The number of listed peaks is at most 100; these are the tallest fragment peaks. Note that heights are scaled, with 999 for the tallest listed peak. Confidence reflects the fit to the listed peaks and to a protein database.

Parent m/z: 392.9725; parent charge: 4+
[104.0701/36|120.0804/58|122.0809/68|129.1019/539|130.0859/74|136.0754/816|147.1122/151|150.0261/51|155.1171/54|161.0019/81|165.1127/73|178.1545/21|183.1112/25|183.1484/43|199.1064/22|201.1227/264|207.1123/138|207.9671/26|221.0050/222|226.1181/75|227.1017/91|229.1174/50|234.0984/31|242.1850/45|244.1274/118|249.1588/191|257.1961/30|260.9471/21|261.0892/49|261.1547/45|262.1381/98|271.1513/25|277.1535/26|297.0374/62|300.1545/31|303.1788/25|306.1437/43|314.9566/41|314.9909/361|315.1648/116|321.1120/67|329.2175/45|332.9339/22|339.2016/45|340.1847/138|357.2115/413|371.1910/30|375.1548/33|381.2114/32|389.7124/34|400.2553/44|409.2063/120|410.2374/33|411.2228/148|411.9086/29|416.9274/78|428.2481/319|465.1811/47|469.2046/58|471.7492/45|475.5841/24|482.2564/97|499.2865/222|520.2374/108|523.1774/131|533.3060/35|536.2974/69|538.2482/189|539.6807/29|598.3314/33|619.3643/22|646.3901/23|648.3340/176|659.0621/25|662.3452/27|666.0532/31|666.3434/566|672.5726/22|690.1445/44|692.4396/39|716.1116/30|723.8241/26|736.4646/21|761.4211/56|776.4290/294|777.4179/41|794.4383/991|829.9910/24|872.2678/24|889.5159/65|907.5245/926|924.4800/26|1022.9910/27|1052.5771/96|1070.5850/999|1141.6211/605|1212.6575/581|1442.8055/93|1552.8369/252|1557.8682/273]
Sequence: KDIAAYIKKEFDK
Probability correct: 99%
PTMs: none
Intensity explained: 75%
Bond coverage: 11 of 12
Protein match: Dynein light chain 2, cytoplasmic (DYNLL2, Q3MHR3)
Location: 36-48
Taxon: Bos taurus
Assigned peaks:
y1 +K: 147.1122
y2 +D: 262.1381
y3 +F: 409.2063
y4 +E: 538.2482
y5 +K: 666.3434
y6 +K: 794.4383
y7 +I: 907.5245
y7+++: 303.1788
y8 +Y: 1070.5850
y9 +A: 1141.6211
y9+++: 381.2114
y10 +A: 1212.6575
b2 +KD: 244.1274
b3 +I: 357.2115
b4 +A: 428.2481
b5 +A: 499.2865
b6 +Y: 662.3452
y1-H2O: 129.1019
y1-NH3: 130.0859
y4-H2O: 520.2374
y5-H2O: 648.3340
y6-H2O: 776.4290
y6-NH3: 777.4179
y7-H2O: 889.5159
y8-H2O: 1052.5771
b2-H2O: 226.1181
b2-NH3: 227.1017
b3-H2O: 339.2016
b3-NH3: 340.1847
b4-H2O: 410.2374
b4-NH3: 411.2228
b5-NH3: 482.2564
a3: 329.2175
a4: 400.2553
int DI-CO: 201.1227
int DI: 229.1174
int IK: 242.1850
int YI-CO: 249.1588
int KK: 257.1961
int YI: 277.1535
int DIA: 300.1545
int AAY: 306.1437
int DIAA: 371.1910
int KKEF: 533.3060
immonium F: 120.0804
immonium Y: 136.0754

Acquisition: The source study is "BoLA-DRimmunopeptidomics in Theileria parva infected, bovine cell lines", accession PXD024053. The sample is from Bos taurus. The analysis was done without digesting the sample with a protease.